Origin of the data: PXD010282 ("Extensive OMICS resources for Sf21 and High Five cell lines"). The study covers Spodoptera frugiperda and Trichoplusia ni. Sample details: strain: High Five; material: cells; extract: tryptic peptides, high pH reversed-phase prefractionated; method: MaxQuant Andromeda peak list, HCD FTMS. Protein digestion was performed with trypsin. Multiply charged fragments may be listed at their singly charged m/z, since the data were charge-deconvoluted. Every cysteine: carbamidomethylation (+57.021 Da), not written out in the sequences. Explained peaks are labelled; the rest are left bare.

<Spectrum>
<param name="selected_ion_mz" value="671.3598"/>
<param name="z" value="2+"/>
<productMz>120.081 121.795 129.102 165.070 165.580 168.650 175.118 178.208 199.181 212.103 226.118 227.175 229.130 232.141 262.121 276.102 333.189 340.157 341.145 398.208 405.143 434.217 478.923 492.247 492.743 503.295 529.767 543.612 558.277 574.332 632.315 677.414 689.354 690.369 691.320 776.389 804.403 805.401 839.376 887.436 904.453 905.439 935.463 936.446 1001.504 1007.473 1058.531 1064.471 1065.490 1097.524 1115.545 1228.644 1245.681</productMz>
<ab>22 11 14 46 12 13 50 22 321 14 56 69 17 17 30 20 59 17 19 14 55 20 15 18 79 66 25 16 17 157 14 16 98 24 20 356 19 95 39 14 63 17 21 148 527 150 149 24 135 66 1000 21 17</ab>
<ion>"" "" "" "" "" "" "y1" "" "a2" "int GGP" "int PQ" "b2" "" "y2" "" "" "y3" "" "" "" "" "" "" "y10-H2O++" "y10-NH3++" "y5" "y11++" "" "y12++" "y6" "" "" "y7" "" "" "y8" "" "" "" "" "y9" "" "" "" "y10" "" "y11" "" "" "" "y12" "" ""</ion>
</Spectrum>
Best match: IIGGPQSDAGLTGR (very strong)
Modified residues: none
Chemical formula: C56H96N18O20
Theoretical neutral mass: 1340.7048 Da
Explained intensity: 72%
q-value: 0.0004
Measured neutral mass: 1340.705 Da